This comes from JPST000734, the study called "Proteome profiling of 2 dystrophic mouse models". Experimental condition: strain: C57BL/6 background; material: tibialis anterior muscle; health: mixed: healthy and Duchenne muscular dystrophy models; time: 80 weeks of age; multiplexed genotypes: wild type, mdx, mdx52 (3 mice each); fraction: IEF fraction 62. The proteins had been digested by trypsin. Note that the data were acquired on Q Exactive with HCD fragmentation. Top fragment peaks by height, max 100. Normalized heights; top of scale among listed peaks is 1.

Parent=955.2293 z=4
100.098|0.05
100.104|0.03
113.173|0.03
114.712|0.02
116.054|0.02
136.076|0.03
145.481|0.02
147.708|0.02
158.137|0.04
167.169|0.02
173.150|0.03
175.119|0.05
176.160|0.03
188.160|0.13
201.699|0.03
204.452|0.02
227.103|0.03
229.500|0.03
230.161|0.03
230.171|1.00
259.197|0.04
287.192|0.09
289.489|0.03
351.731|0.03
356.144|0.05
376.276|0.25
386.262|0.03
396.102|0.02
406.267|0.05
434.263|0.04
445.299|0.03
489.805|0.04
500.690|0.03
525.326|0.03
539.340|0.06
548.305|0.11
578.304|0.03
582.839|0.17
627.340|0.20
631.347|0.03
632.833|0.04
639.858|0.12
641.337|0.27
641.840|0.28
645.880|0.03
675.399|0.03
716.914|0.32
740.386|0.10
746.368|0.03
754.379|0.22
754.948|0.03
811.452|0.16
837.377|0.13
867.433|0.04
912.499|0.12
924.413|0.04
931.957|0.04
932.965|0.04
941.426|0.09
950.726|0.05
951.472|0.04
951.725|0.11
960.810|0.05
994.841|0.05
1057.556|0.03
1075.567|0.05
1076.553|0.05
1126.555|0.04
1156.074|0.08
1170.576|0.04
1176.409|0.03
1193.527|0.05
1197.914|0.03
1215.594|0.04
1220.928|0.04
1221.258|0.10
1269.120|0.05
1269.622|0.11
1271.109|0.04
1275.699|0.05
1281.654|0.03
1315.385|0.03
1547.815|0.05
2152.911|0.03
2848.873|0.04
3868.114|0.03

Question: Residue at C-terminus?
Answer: It is lysine (K).

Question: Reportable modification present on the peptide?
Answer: Yes, as follows: a TMT 6/10/11-plex tag on the N-terminus, carbamidomethylation on C4, a TMT 6/10/11-plex tag on K7, carbamidomethylation on C14, a TMT 6/10/11-plex tag on K17 and a TMT 6/10/11-plex tag on K24.

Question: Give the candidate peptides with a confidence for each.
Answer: (+229.16)-GFNC(+57.02)ESK(+229.16)PEPEETC(+57.02)FDK(+229.16)YTGNTYK(+229.16)
Chance of being right: 99%
Alternatives: n/a

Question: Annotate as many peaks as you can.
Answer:
mz,ion
136.08,imm. Y
230.17,tag ion
259.20,a1+
287.19,b1+
356.14,int. EPE
376.28,y1+
406.27,a2+
434.26,b2+
539.34,y2+
548.31,b3+
641.34,b7++
641.84,b7++ isotope
716.91,y8++
754.38,b9++
811.45,y5+
837.38,b5+
867.43,b11++
912.50,y6+
924.41,b6+
931.96,b12++
950.73,p-H2O++++
1057.56,y7-H2O+
1075.57,y7+
1156.07,y15++
1269.12,y17++
1269.62,y17++ isotope

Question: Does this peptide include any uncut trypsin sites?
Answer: 1, C-terminal to K17.

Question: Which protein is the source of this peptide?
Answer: Fibronectin (Fn1, P11276), residues 85 to 108.

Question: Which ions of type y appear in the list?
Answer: y1, y2, y5, y6, y7, y8, y15 and y17.